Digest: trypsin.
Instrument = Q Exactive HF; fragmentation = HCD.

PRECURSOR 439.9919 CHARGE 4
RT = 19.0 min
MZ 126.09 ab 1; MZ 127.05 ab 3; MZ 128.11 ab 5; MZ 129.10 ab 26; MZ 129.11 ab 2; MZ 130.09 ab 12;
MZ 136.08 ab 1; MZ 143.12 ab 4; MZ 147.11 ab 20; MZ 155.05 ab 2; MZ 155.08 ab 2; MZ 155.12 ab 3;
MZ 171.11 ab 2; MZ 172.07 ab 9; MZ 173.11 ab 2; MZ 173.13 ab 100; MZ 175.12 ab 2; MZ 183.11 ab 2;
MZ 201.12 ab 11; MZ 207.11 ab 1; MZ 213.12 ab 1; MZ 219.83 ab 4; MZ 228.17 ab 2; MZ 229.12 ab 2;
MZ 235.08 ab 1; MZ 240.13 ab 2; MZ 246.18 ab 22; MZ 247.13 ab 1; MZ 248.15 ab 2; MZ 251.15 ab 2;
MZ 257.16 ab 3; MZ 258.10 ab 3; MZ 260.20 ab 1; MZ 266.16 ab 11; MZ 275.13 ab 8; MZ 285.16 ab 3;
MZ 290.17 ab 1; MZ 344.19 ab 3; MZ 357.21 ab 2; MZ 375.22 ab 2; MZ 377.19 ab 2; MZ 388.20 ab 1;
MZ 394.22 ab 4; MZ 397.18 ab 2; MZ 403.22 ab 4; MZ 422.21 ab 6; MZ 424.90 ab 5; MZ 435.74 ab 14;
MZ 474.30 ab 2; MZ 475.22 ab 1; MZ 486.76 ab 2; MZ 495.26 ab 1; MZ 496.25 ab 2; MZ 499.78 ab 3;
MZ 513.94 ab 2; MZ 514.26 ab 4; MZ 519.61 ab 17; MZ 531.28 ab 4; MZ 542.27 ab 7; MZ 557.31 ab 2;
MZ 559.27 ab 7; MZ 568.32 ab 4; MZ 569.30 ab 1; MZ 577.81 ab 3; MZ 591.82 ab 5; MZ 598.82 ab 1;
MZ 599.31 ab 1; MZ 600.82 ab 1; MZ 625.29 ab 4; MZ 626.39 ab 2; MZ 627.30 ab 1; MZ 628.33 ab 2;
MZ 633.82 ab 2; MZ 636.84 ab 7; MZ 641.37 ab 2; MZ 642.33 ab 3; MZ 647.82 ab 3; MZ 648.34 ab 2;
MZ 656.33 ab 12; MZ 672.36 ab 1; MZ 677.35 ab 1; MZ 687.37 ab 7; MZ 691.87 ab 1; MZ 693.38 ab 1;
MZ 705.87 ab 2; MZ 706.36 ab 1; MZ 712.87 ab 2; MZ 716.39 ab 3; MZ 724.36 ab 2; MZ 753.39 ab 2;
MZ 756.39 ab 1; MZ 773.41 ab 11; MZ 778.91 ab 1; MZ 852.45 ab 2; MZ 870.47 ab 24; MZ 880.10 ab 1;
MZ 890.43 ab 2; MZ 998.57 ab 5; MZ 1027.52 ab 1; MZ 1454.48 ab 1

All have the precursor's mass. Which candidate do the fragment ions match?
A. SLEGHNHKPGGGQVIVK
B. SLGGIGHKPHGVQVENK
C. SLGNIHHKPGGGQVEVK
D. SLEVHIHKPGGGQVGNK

C: SLGNIHHKPGGGQVEVK. Matched ions (b and y): 7 for A, 10 for B, 21 for C and 5 for D.

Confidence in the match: 0.99
Fragment assignments: y1 at 147.11, y2 at 246.18, y3 at 375.22, y4 at 474.30, y7 at 716.39, y8 at 773.41, y9 at 870.47, y9++ at 435.74, y10 at 998.57, y10++ at 499.78, y11++ at 568.32, y12++ at 636.84, y12+++ at 424.90, y13++ at 693.38, y15++ at 778.91, y15+++ at 519.61, y16+++ at 557.31, b2 at 201.12, b13++ at 642.33, b14++ at 691.87, b15++ at 756.39, y1-H2O at 129.10, y1-NH3 at 130.09, y2-H2O at 228.17, y3-H2O at 357.21, y9-H2O at 852.45, y12-NH3++ at 628.33, b2-H2O at 183.11, b3-H2O at 240.13, b12-H2O++ at 569.30, b13-NH3++ at 633.82, a2 at 173.13, int LG-CO at 143.12, int PG at 155.08, int LG at 171.11, int GN at 172.07, int VE at 229.12, int HH-CO at 247.13, int IH at 251.15, int HK at 266.16, int HH at 275.13, int LGN at 285.16, int PGGGQ at 397.18, int HHK at 403.22, int GNIH at 422.21, int PGGGQV at 496.25